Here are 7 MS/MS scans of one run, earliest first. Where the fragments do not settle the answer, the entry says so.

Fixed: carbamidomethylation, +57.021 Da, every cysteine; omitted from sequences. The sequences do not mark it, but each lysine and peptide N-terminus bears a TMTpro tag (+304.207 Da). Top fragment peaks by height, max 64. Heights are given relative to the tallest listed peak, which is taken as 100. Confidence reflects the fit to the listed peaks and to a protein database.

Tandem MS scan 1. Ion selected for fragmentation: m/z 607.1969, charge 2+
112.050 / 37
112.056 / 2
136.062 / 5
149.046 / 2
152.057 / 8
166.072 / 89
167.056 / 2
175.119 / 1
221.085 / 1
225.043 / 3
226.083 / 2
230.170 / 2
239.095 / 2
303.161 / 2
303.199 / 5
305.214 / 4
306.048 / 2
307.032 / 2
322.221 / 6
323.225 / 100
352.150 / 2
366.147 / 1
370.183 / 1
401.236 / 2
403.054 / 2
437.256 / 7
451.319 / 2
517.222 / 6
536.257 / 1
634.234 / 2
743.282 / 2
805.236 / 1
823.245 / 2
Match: no confident match

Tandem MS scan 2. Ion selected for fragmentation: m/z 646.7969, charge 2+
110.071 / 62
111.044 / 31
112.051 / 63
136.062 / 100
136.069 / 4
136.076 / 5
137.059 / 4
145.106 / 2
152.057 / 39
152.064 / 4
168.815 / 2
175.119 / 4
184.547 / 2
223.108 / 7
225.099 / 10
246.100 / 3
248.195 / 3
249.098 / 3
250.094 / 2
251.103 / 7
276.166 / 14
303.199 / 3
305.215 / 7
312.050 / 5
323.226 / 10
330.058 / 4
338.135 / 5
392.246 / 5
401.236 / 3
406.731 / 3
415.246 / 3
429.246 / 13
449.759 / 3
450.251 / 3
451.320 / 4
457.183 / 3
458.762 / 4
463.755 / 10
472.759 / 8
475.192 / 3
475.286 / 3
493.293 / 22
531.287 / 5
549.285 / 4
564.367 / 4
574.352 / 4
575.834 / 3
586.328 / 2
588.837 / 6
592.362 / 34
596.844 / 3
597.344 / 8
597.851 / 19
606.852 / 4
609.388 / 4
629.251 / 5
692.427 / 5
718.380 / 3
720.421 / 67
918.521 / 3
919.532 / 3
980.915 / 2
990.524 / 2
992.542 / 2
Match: no confident match

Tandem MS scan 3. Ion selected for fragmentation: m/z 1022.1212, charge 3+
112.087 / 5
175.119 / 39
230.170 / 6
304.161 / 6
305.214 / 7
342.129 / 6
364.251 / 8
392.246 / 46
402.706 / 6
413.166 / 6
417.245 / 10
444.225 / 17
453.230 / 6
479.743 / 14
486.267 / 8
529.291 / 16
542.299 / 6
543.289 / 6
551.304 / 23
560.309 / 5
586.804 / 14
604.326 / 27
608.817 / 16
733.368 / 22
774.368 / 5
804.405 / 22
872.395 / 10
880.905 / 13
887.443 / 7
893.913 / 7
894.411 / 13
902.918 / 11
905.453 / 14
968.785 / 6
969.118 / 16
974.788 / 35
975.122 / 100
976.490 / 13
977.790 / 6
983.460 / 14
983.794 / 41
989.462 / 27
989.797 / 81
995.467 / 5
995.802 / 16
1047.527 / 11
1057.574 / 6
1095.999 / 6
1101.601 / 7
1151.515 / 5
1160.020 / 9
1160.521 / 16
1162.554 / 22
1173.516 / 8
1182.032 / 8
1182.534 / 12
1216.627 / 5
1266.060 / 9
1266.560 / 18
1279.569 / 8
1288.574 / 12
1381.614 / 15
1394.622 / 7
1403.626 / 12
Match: SPDEATAADQESEDDLSASRTS(ph)LER 70% or SPDEATAADQESEDDLSAS(ph)RTSLER 15% or SPDEATAADQESEDDLS(ph)ASRTSLER 10% or SPDEATAADQESEDDLSASRT(ph)SLER 5%
Same sequence; the site is what is uncertain.
Fragment assignments, taking the likeliest candidate:
112.087 / 5 imm. R-NH3
175.119 / 39 y1
230.170 / 6 none
304.161 / 6 y2
305.214 / 7 cleaved tag
342.129 / 6 int. PDE
364.251 / 8 a1
392.246 / 46 b1
402.706 / 6 none
413.166 / 6 int. PDEA
417.245 / 10 y3
444.225 / 17 none
453.230 / 6 none
479.743 / 14 none
486.267 / 8 y4-H3PO4
529.291 / 16 none
542.299 / 6 none
543.289 / 6 none
551.304 / 23 y10-H3PO4^2+
560.309 / 5 none
586.804 / 14 none
604.326 / 27 b3
608.817 / 16 y11-H3PO4^2+
733.368 / 22 b4
774.368 / 5 y14-H3PO4^2+
804.405 / 22 b5
872.395 / 10 none
880.905 / 13 none
887.443 / 7 b6-H2O
893.913 / 7 none
894.411 / 13 none
902.918 / 11 y16-H3PO4^2+
905.453 / 14 b6
968.785 / 6 none
969.118 / 16 none
974.788 / 35 none
975.122 / 100 none
976.490 / 13 b7
977.790 / 6 none
983.460 / 14 none
983.794 / 41 none
989.462 / 27 precursor-H3PO4^3+
989.797 / 81 precursor-H3PO4^3+ 13C
995.467 / 5 none
995.802 / 16 none
1047.527 / 11 b8
1057.574 / 6 none
1095.999 / 6 none
1101.601 / 7 y10-H3PO4
1151.515 / 5 none
1160.020 / 9 none
1160.521 / 16 none
1162.554 / 22 b9
1173.516 / 8 none
1182.032 / 8 b20-NH3^2+
1182.534 / 12 b20-NH3^2+ 13C
1216.627 / 5 y11-H3PO4
1266.060 / 9 none
1266.560 / 18 none
1279.569 / 8 none
1288.574 / 12 none
1381.614 / 15 none
1394.622 / 7 none
1403.626 / 12 none

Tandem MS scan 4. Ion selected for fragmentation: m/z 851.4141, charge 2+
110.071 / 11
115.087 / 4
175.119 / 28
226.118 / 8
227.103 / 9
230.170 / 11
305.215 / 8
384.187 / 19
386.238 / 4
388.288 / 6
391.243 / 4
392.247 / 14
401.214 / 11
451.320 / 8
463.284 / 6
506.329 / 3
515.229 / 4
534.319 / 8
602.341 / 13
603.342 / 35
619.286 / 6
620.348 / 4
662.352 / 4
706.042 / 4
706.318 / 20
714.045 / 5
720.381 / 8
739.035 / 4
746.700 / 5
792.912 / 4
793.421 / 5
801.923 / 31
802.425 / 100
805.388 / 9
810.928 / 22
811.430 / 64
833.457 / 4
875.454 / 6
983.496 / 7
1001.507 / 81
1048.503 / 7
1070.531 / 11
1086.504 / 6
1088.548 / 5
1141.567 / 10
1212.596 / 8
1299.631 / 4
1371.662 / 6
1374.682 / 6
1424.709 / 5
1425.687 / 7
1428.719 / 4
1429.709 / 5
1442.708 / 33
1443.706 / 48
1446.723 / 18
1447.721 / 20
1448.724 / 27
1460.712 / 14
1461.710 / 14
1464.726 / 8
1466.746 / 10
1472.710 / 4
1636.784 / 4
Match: SAAS(ph)PVVSSMPER 99%
Backbone bonds with an ion: 9 of 12
Fragment assignments:
110.071 / 11 none
115.087 / 4 none
175.119 / 28 y1
226.118 / 8 none
227.103 / 9 int. PE
230.170 / 11 none
305.215 / 8 cleaved tag
384.187 / 19 y3-NH3
386.238 / 4 none
388.288 / 6 none
391.243 / 4 none
392.247 / 14 b1
401.214 / 11 y3
451.320 / 8 none
463.284 / 6 b2
506.329 / 3 a3
515.229 / 4 y4-NH3
534.319 / 8 b3
602.341 / 13 none
603.342 / 35 b4-H3PO4
619.286 / 6 y5
620.348 / 4 none
662.352 / 4 none
706.042 / 4 none
706.318 / 20 y6
714.045 / 5 none
720.381 / 8 none
739.035 / 4 none
746.700 / 5 none
792.912 / 4 none
793.421 / 5 none
801.923 / 31 none
802.425 / 100 precursor-H3PO4^2+
805.388 / 9 y7
810.928 / 22 none
811.430 / 64 none
833.457 / 4 none
875.454 / 6 none
983.496 / 7 y9-H2O
1001.507 / 81 y9
1048.503 / 7 none
1070.531 / 11 y10-H3PO4
1086.504 / 6 none
1088.548 / 5 none
1141.567 / 10 y11-H3PO4
1212.596 / 8 y12-H3PO4
1299.631 / 4 none
1371.662 / 6 none
1374.682 / 6 none
1424.709 / 5 none
1425.687 / 7 none
1428.719 / 4 none
1429.709 / 5 none
1442.708 / 33 none
1443.706 / 48 none
1446.723 / 18 none
1447.721 / 20 none
1448.724 / 27 none
1460.712 / 14 none
1461.710 / 14 none
1464.726 / 8 none
1466.746 / 10 none
1472.710 / 4 none
1636.784 / 4 none

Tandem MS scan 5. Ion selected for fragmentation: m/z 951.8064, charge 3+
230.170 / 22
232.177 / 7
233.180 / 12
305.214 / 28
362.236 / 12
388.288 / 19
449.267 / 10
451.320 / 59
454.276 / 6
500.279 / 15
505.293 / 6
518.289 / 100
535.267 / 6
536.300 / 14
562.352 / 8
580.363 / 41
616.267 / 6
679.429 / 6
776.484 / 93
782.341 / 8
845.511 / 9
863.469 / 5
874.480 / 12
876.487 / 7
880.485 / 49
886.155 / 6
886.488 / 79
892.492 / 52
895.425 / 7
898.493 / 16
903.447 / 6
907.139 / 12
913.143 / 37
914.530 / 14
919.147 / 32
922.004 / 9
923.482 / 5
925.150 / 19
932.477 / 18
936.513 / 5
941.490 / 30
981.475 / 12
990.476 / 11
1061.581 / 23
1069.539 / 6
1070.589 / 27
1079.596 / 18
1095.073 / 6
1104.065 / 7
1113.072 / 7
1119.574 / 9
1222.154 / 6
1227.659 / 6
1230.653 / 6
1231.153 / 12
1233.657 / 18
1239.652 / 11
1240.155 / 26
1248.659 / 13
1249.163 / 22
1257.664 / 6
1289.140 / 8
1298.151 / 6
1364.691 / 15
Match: GSS(ph)PSIRPIQGSQGSSS(ph)PVEK 55% or GSS(ph)PSIRPIQGSQGS(ph)SSPVEK 20% or GSS(ph)PSIRPIQGS(ph)QGSSSPVEK 15% or GSS(ph)PSIRPIQGSQGSS(ph)SPVEK 5%
Same sequence; the site is what is uncertain.
Fragment assignments, taking the likeliest candidate:
230.170 / 22 none
232.177 / 7 none
233.180 / 12 none
305.214 / 28 cleaved tag
362.236 / 12 b1
388.288 / 19 none
449.267 / 10 b2
451.320 / 59 y1
454.276 / 6 int. PSIR
500.279 / 15 none
505.293 / 6 none
518.289 / 100 b3-H3PO4
535.267 / 6 b7^2+
536.300 / 14 none
562.352 / 8 y2-H2O
580.363 / 41 y2
616.267 / 6 b3
679.429 / 6 y3
776.484 / 93 y4
782.341 / 8 b5-H2O
845.511 / 9 y5-H3PO4
863.469 / 5 b15-H3PO4^2+
874.480 / 12 none
876.487 / 7 none
880.485 / 49 none
886.155 / 6 none
886.488 / 79 none
892.492 / 52 none
895.425 / 7 b6-H2O
898.493 / 16 none
903.447 / 6 b15-H2O^2+
907.139 / 12 none
913.143 / 37 none
914.530 / 14 none
919.147 / 32 precursor-H3PO4^3+
922.004 / 9 y15-H3PO4^2+
923.482 / 5 none
925.150 / 19 none
932.477 / 18 none
936.513 / 5 none
941.490 / 30 none
981.475 / 12 none
990.476 / 11 b17-H3PO4^2+
1061.581 / 23 none
1069.539 / 6 b7
1070.589 / 27 y18-H3PO4^2+
1079.596 / 18 none
1095.073 / 6 none
1104.065 / 7 none
1113.072 / 7 none
1119.574 / 9 y18^2+
1222.154 / 6 none
1227.659 / 6 none
1230.653 / 6 none
1231.153 / 12 none
1233.657 / 18 none
1239.652 / 11 none
1240.155 / 26 none
1248.659 / 13 none
1249.163 / 22 none
1257.664 / 6 none
1289.140 / 8 none
1298.151 / 6 none
1364.691 / 15 none

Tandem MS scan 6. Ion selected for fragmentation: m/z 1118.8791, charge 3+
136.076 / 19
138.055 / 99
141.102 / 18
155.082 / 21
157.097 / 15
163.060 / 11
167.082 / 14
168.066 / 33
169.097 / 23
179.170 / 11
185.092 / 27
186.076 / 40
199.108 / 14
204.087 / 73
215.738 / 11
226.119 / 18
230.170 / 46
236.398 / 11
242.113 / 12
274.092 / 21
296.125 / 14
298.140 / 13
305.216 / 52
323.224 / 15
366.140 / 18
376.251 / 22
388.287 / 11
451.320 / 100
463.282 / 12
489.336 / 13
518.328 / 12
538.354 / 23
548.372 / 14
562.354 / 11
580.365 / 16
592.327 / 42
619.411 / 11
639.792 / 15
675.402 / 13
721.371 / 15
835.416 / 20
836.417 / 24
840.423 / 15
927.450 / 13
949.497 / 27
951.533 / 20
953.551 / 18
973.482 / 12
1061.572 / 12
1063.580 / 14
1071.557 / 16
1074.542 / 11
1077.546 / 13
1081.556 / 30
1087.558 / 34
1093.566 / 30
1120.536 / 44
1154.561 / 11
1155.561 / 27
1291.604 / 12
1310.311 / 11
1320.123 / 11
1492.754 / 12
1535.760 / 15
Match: ASEENLLSSSSVPSADRDSS(ph)PTTNSK 30% or ASEENLLSS(ph)SSVPSADRDSSPTTNSK 10% or ASEENLLS(ph)SSSVPSADRDSSPTTNSK 10% or ASEENLLSSS(ph)SVPSADRDSSPTTNSK 10%
Same sequence; the site is what is uncertain.
Fragment assignments, taking the likeliest candidate:
136.076 / 19 none
138.055 / 99 none
141.102 / 18 none
155.082 / 21 none
157.097 / 15 none
163.060 / 11 none
167.082 / 14 none
168.066 / 33 none
169.097 / 23 none
179.170 / 11 none
185.092 / 27 none
186.076 / 40 none
199.108 / 14 none
204.087 / 73 none
215.738 / 11 none
226.119 / 18 none
230.170 / 46 none
236.398 / 11 none
242.113 / 12 none
274.092 / 21 none
296.125 / 14 none
298.140 / 13 none
305.216 / 52 cleaved tag
323.224 / 15 none
366.140 / 18 none
376.251 / 22 b1
388.287 / 11 none
451.320 / 100 y1
463.282 / 12 b2
489.336 / 13 none
518.328 / 12 none
538.354 / 23 y2
548.372 / 14 none
562.354 / 11 none
580.365 / 16 none
592.327 / 42 b3
619.411 / 11 none
639.792 / 15 none
675.402 / 13 none
721.371 / 15 b4
835.416 / 20 b5
836.417 / 24 none
840.423 / 15 none
927.450 / 13 none
949.497 / 27 none
951.533 / 20 y6
953.551 / 18 none
973.482 / 12 y15^2+
1061.572 / 12 b7
1063.580 / 14 none
1071.557 / 16 none
1074.542 / 11 none
1077.546 / 13 none
1081.556 / 30 none
1087.558 / 34 none
1093.566 / 30 none
1120.536 / 44 none
1154.561 / 11 none
1155.561 / 27 none
1291.604 / 12 none
1310.311 / 11 none
1320.123 / 11 none
1492.754 / 12 none
1535.760 / 15 none

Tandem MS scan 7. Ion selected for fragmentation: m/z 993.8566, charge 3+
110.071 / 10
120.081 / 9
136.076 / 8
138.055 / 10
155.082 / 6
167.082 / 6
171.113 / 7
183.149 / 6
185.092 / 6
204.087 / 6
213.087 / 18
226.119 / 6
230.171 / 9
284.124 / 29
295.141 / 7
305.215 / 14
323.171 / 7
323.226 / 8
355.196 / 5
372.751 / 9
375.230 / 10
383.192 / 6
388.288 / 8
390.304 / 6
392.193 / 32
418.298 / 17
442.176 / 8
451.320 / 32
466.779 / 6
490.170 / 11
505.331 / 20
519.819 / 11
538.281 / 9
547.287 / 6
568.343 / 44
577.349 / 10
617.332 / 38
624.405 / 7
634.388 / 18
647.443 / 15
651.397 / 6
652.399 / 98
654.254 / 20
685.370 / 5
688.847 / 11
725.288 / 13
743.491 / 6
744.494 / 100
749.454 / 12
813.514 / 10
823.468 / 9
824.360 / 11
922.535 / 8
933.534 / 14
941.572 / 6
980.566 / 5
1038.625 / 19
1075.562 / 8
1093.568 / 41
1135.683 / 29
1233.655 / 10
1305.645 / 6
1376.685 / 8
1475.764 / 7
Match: ISFPPSCPDAVVATPPGAS(ph)PPVK 99%
Backbone bonds with an ion: 13 of 22
Fragment assignments:
110.071 / 10 none
120.081 / 9 imm. F
136.076 / 8 none
138.055 / 10 none
155.082 / 6 int. PG
167.082 / 6 int. PS-H2O
171.113 / 7 int. AV
183.149 / 6 none
185.092 / 6 int. PS
204.087 / 6 none
213.087 / 18 int. PD
226.119 / 6 int. PGA
230.171 / 9 none
284.124 / 29 int. PDA
295.141 / 7 none
305.215 / 14 cleaved tag
323.171 / 7 int. PPGA
323.226 / 8 none
355.196 / 5 none
372.751 / 9 y4^2+
375.230 / 10 none
383.192 / 6 int. PDAV
388.288 / 8 none
390.304 / 6 a1
392.193 / 32 none
418.298 / 17 b1
442.176 / 8 int. PPSC
451.320 / 32 y1
466.779 / 6 none
490.170 / 11 int. PPGAS(ph)
505.331 / 20 b2
519.819 / 11 y8-H3PO4^2+
538.281 / 9 none
547.287 / 6 none
568.343 / 44 y9-H3PO4^2+
577.349 / 10 none
617.332 / 38 y9^2+
624.405 / 7 a3
634.388 / 18 b3-H2O
647.443 / 15 y3
651.397 / 6 none
652.399 / 98 b3
654.254 / 20 int. PPSCPD
685.370 / 5 none
688.847 / 11 none
725.288 / 13 none
743.491 / 6 none
744.494 / 100 y4
749.454 / 12 b4
813.514 / 10 y5-H3PO4
823.468 / 9 none
824.360 / 11 none
922.535 / 8 none
933.534 / 14 b6
941.572 / 6 y7-H3PO4
980.566 / 5 none
1038.625 / 19 y8-H3PO4
1075.562 / 8 b7-H2O
1093.568 / 41 b7
1135.683 / 29 y9-H3PO4
1233.655 / 10 y9
1305.645 / 6 b9
1376.685 / 8 b10
1475.764 / 7 b11

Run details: Biological source: Homo sapiens. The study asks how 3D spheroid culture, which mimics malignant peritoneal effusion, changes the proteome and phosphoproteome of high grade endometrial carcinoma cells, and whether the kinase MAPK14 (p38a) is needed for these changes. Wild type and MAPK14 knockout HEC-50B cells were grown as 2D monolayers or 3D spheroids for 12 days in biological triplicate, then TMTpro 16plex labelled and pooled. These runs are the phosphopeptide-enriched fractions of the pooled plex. Sample conditions: strain: HEC-50B; material: cells; time: 12 days culture; extract: phosphopeptides (Fe-NTA enrichment); mixed conditions: wild type and MAPK14 knockout, 2D monolayer and 3D spheroid; fraction: 1. Proteolysis: trypsin. The instrument was Orbitrap Exploris 480, and the fragmentation method was HCD.